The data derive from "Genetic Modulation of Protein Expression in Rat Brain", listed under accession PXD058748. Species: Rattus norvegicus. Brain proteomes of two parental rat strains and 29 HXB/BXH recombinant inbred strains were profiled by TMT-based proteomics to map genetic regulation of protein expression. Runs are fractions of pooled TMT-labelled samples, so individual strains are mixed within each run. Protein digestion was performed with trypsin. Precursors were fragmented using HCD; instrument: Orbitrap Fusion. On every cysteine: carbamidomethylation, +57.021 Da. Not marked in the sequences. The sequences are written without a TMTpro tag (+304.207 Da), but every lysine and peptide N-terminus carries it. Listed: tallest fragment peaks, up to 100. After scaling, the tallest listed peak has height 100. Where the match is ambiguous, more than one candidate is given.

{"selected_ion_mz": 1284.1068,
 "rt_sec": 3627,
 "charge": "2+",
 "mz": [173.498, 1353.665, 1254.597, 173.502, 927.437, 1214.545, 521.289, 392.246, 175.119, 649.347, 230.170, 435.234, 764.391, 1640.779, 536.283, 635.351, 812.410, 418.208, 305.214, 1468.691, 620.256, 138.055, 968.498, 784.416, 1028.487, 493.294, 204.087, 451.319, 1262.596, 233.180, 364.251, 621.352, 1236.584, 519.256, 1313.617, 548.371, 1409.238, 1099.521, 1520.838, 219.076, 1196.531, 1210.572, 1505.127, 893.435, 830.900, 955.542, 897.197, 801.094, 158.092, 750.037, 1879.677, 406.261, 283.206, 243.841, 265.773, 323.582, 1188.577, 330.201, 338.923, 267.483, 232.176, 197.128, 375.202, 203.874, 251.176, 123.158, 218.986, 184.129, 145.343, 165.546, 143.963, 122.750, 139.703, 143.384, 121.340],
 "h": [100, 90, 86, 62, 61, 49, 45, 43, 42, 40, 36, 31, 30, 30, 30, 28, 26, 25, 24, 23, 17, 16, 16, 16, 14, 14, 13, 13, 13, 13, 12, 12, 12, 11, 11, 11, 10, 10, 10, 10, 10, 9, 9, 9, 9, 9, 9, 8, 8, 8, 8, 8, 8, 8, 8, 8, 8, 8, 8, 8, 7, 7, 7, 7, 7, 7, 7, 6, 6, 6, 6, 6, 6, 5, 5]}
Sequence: SEQYDTADVPTYEEVTPYR, probability 99%
Chemical formula: C107[13C]7H168N24[15N]2O41
Precursor error: -1.8 ppm
Explained intensity: 61%
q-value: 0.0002
Organism: Rattus norvegicus
Residues whose order the peaks leave open: P10-Y12, P17-Y18
Annotation:
| m/z | ion |
|---|---|
| 1353.67 | y11 |
| 1254.60 | y10 |
| 927.44 | b5 |
| 1214.55 | b8 |
| 521.29 | b2 |
| 392.25 | b1 |
| 175.12 | y1 |
| 649.35 | b3 |
| 435.23 | y3 |
| 764.39 | y6 |
| 1640.78 | y14 |
| 536.28 | y4 |
| 635.35 | y5 |
| 812.41 | b4 |
| 418.21 | y3-NH3 |
| 305.21 | intact tag |
| 1468.69 | y12 |
| 620.26 | int PTYEE |
| 784.42 | a4 |
| 1028.49 | b6 |
| 493.29 | a2 |
| 364.25 | a1 |
| 621.35 | a3 |
| 1236.58 | y10-H2O |
| 519.26 | y4-NH3 |
| 1313.62 | b9 |
| 1099.52 | b7 |
| 1196.53 | b8-H2O |
| 893.44 | y7 |
| 158.09 | y1-NH3 |
| 197.13 | int VP |